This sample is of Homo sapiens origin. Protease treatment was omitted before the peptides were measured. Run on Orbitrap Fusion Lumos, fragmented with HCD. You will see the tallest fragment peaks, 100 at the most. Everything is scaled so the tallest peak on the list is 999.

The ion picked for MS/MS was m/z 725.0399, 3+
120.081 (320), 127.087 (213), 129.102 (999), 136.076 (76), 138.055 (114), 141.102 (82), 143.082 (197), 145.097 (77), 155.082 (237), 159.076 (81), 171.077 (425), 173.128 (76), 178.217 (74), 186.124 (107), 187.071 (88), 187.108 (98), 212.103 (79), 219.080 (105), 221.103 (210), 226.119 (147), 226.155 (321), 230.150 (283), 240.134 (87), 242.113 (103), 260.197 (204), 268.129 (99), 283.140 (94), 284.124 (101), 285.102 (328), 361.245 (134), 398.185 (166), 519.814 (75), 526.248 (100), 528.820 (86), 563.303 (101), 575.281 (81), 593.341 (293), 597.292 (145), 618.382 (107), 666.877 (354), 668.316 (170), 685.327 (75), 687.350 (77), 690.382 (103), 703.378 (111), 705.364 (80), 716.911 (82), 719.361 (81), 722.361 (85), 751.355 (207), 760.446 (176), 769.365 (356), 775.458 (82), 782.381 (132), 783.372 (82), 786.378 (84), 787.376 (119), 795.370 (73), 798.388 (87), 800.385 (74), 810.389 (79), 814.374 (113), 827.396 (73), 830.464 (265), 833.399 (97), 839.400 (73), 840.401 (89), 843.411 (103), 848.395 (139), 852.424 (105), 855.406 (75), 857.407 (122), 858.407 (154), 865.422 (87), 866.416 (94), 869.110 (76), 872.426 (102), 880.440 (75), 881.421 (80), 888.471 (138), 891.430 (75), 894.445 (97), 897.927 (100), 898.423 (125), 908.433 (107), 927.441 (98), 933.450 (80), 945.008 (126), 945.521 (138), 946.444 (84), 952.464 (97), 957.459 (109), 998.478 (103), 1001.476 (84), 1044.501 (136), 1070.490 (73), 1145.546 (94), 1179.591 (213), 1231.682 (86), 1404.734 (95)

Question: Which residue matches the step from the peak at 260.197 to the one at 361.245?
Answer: gap=101.048; residue=threonine (T); residue mass=101.048

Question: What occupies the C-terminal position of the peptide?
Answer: The residue is leucine or isoleucine (L/I).

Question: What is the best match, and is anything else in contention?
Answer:
#1 M[+15.9949]HLQAATPKGYEPDASVTKL - confident, 99%

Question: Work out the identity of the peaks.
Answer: 136.076 (Imm-Y), 221.103 (b2-CH4SO), 260.197 (y2), 284.124 (internal PDA), 285.102 (b2), 361.245 (y3), 398.185 (b3), 526.248 (b4), 575.281 (internal PKGYE), 597.292 (b5), 618.382 (y6), 668.316 (b6), 705.364 (b7-CH4SO), 719.361 (parent-NH3^3+), 751.355 (b7-H2O), 769.365 (b7), 830.464 (y8), 857.407 (b16^2+), 866.416 (b8), 888.471 (y17^2+), 897.927 (b17-H2O^2+), 898.423 (b17-NH3^2+), 945.008 (y18^2+), 957.459 (b18^2+), 1179.591 (y11), 1404.734 (y13)

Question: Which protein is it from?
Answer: Ornithine transcarbamylase, mitochondrial (OTC, P00480), residues 213 to 232.

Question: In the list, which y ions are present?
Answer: y2, y3, y6, y8, y11, y13, y17 and y18.